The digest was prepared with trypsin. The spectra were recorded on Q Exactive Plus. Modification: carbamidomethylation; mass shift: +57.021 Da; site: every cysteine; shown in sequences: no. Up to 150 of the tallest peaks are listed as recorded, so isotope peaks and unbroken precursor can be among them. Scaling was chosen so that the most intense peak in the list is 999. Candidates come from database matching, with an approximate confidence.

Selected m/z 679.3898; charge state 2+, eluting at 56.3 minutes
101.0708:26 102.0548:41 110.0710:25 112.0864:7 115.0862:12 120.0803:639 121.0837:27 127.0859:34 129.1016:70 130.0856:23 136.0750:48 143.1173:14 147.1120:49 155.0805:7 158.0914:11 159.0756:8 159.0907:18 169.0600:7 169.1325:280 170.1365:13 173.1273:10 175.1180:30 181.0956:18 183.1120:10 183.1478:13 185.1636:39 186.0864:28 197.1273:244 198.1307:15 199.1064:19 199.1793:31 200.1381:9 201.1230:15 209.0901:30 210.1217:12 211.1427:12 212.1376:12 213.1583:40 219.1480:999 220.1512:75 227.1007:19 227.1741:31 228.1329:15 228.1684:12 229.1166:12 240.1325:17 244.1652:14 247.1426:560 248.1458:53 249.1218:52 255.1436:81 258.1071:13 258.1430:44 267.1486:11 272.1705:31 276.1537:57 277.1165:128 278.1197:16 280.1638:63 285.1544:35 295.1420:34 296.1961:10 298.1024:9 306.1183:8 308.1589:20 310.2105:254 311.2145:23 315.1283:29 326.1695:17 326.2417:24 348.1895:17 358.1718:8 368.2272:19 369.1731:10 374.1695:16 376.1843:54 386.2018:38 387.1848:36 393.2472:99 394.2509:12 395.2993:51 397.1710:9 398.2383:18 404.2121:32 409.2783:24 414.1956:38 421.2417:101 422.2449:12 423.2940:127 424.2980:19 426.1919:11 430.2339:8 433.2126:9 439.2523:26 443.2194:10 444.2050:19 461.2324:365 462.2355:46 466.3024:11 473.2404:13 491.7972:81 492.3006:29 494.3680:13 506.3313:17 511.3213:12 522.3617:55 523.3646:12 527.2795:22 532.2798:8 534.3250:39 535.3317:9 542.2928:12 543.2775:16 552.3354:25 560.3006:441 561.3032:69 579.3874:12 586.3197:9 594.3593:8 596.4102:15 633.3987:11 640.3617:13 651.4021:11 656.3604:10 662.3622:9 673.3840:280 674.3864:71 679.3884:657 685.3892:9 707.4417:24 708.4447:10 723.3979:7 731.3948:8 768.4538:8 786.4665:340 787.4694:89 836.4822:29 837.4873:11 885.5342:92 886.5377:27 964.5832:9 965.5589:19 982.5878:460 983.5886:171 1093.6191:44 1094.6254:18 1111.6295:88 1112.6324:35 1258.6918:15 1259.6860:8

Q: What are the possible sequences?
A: {"VFEPVLIVGQEK": 0.99}

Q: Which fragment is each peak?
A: y1 +K 147.1120; y2 +E 276.1537; y3 +Q 404.2121; y4 +G 461.2324; y5 +V 560.3006; y6 +I 673.3840; y7 +L 786.4665; y8 +V 885.5342; y9 +P 982.5878; y9(2+) 491.7972; y10 +E 1111.6295; y11 +F 1258.6918; b2 +VF 247.1426; b3 +E 376.1843; b4 +P 473.2404; b6 +VL 685.3892; y1-H2O 129.1016; y1-NH3 130.0856; y2-H2O 258.1430; y3-H2O 386.2018; y3-NH3 387.1848; y4-H2O 443.2194; y4-NH3 444.2050; y5-H2O 542.2928; y5-NH3 543.2775; y6-NH3 656.3604; y7-H2O 768.4538; y9-H2O 964.5832; y9-NH3 965.5589; y10-H2O 1093.6191; b3-H2O 358.1718; a2 219.1480; a3 348.1895; prec(2+) 679.3884; int. GQ-CO 158.0914; int. PV-CO 169.1325; int. VL-CO 185.1636; int. GQ 186.0864; int. PV 197.1273; int. EP-CO 199.1064; int. LI-CO 199.1793; int. EP-H2O 209.0901; int. VL 213.1583; int. EP 227.1007; int. LI 227.1741; int. FE-CO 249.1218; int. QE 258.1071; int. FE 277.1165; int. VGQ 285.1544; int. EPV-H2O 308.1589; int. PVL 310.2105; int. GQE 315.1283; int. EPV 326.1695; int. VLI 326.2417; int. FEP 374.1695; int. IVGQ 398.2383; int. VGQE 414.1956; int. PVLI 423.2940; int. EPVL 439.2523; int. PVLIV 522.3617; int. PVLIVG 579.3874; immonium Q 101.0708; immonium E 102.0548; immonium F 120.0803; immonium F+i 121.0837; int. PV-CO+i 170.1365; int. PV+i 198.1307; a2+i 220.1512; b2+i 248.1458; int. FE+i 278.1197; int. PVL+i 311.2145; int. PVLI+i 424.2980; y4+i 462.2355; y9(2+)+i 492.3006; int. PVLIV+i 523.3646; y5+i 561.3032; y6+i 674.3864; y7+i 787.4694; y8+i 886.5377; y9+i 983.5886; y10-H2O+i 1094.6254; y10+i 1112.6324; y11+i 1259.6860

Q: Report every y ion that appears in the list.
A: y1, y2, y3, y4, y5, y6, y7, y8, y9, y10 and y11.

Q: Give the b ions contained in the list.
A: b2, b3, b4 and b6.

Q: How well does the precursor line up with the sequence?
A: That is an error of -0.2 ppm, since the calculated m/z is 679.3899.

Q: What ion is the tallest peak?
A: Assignment for m/z 219.1480: a2, i.e. the first 2 residues (VF), charge 1+, minus CO.